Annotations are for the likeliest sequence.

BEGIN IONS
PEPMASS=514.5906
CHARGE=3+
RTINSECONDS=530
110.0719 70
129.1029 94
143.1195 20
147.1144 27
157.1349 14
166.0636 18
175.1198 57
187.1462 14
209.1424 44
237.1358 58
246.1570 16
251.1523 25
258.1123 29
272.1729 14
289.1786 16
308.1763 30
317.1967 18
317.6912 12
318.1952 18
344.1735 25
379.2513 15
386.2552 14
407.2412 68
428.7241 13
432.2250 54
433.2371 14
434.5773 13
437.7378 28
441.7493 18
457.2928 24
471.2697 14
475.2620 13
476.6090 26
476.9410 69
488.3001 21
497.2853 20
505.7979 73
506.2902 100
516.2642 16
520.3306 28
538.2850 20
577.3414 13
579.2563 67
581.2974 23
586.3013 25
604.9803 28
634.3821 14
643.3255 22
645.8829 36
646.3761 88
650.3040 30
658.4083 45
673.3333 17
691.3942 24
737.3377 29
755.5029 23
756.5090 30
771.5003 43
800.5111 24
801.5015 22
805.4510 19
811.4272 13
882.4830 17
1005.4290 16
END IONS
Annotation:
175.1198	y1 +R
246.1570	y2 +A
317.1967	y3 +A
432.2250	y4 +D
579.2563	y5 +M(+15.99)
650.3040	y6 +A
737.3377	y7 +S
237.1358	b2 +HV
308.1763	b3 +A
407.2412	b4 +V
520.3306	b5 +I
577.3414	b6 +G
289.1786	b6^2
634.3821	b7 +G
317.6912	b7^2
691.3942	b8 +G
805.4510	b9 +N
586.3013	y6-CH4SO
673.3333	y7-CH4SO
1005.4290	y11-NH3
437.7378	b10-H2O^2
209.1424	a2
379.2513	a4
258.1123	internal DAA
110.0719	imm H
Interpretation: HVAVIGGGNSAM(+15.99)DAAR
Est. probability: 0.99
Calculated monoisotopic mass: 1540.7416 Da | Precursor mass error: +5.4 ppm | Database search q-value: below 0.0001 | Protein match: Selenate reductase, YgfK subunit (DEACI_0297, A0A8S0Y4I8) | Protein positions: 688-703 | Protein's organism: Acididesulfobacillus acetoxydans | Neutral mass: 1540.750 Da

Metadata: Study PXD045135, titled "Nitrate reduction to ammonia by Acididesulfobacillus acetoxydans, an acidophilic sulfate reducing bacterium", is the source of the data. The material is from Acididesulfobacillus acetoxydans. Recorded for this sample: strain: DSM 29876; material: cells; medium: anoxic basal medium with glycerol and yeast extract; time: mid-exponential phase; treatment: sulfate as electron acceptor (20 mM sulfate). Protein cleavage by trypsin. The instrument was Orbitrap Exploris 480, and the fragmentation method was HCD.